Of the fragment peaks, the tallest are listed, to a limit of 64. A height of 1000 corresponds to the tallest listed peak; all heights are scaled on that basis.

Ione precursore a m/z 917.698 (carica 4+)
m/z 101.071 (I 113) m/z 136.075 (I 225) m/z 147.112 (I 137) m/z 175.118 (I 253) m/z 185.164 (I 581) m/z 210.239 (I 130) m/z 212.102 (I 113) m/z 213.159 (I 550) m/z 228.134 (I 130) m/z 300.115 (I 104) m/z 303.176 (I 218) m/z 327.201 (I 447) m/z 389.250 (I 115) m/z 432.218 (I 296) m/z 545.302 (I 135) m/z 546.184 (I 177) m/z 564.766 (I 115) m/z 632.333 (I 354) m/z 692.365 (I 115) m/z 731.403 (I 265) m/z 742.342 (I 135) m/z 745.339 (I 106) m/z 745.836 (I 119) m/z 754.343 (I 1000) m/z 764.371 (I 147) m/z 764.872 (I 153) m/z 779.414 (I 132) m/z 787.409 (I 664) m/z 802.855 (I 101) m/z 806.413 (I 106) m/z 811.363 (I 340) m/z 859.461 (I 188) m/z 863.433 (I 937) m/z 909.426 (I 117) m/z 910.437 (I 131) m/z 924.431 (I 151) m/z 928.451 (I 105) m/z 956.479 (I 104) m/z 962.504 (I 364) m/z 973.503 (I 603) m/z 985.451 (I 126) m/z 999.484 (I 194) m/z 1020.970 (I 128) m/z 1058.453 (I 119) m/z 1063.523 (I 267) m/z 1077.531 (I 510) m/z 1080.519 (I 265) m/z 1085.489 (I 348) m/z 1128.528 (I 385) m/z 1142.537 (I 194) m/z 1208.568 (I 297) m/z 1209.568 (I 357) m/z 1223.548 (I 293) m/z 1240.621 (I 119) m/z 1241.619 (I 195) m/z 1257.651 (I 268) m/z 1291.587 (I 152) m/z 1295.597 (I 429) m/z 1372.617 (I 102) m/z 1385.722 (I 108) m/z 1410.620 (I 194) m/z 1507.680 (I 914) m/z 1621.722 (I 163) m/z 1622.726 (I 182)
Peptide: SPGSDKEEDIYDKYLTQAEIQGNINQVNETIR [fairly confident]
Elemental formula: C156H247N43O59
Theoretical neutral mass: 3666.7649 Da
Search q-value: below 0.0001
Protein match: Ras GTPase-activating-like protein IQGAP1 isoform X1 (LOC116297454, A0A6P8IA18)
Position in protein: 280-311
Fragment matches: 175.118 y1, 389.250 y3, 632.333 y5, 731.403 y6, 859.461 y7, 973.503 y8, 1257.651 y11, 1058.453 b10, 985.451 b17^2, 1020.970 b18^2, 1085.489 b19^2, 1291.587 b23^2, 956.479 y8-NH3, 1240.621 y11-NH3, 101.071 immonium Q, 136.075 immonium Y
Probably mixed in: AYHEQLSVAEITNAC(+57.02)FEPANQMVK (3+), giving 147.112 y1, 787.409 y7, 928.451 b8, 999.484 b9, 1063.523 y9, 1128.528 b10, 1223.548 y10, 1241.619 b11

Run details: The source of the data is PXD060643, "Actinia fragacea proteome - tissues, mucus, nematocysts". Biological source: Actinia fragacea. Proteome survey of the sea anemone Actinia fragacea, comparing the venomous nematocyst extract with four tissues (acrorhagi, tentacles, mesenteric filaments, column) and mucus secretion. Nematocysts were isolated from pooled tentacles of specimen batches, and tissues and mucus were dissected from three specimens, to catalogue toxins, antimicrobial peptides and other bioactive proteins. Recorded for this sample: material: nematocysts; extract: SDT buffer protein extract, trypsin digest. Protease for the digest: trypsin. What were the spectra measured on? Q Exactive HF.